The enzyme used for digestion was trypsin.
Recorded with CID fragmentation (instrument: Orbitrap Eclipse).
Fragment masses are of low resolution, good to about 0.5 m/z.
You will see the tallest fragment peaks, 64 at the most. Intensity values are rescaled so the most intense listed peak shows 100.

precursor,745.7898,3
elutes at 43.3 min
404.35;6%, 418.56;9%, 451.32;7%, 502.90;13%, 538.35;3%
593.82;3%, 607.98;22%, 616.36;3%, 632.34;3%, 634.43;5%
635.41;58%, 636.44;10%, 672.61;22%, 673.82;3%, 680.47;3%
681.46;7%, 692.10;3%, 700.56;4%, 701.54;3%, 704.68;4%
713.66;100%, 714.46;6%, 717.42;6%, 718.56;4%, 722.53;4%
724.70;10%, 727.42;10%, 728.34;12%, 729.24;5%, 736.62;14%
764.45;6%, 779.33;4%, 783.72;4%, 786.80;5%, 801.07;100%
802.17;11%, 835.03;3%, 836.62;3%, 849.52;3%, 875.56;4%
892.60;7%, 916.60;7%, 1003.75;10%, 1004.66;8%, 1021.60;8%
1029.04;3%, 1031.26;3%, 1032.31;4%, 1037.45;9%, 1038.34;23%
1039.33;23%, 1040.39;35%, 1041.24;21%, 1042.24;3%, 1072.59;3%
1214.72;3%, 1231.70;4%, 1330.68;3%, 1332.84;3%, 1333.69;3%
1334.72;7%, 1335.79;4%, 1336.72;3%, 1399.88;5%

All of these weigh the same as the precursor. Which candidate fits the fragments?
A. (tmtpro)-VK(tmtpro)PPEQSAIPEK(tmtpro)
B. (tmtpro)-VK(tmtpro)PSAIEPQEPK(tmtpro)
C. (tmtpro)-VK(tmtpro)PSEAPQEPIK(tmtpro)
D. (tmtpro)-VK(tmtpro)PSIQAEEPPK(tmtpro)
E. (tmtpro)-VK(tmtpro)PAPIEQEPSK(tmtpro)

E. b and y ions that find a matching peak: 9 for A, 11 for B, 9 for C, 10 for D and 22 for E.

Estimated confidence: almost certain
Ion assignments:
ion	m/z
b1	404.35
y1	451.32
b4^2 or y6-NH3^2	502.90
y2	538.35
y8^2	616.36
y3	635.41
y3+i	636.44
b7^2	672.61
y10^2	700.56
b8-H2O^2	727.42
b8^2	736.62
y4	764.45
b9^2	801.07
b2	836.62
b10^2	849.52
y5-NH3	875.56
y5	892.60
y6	1021.60
y8	1231.70
y10	1399.88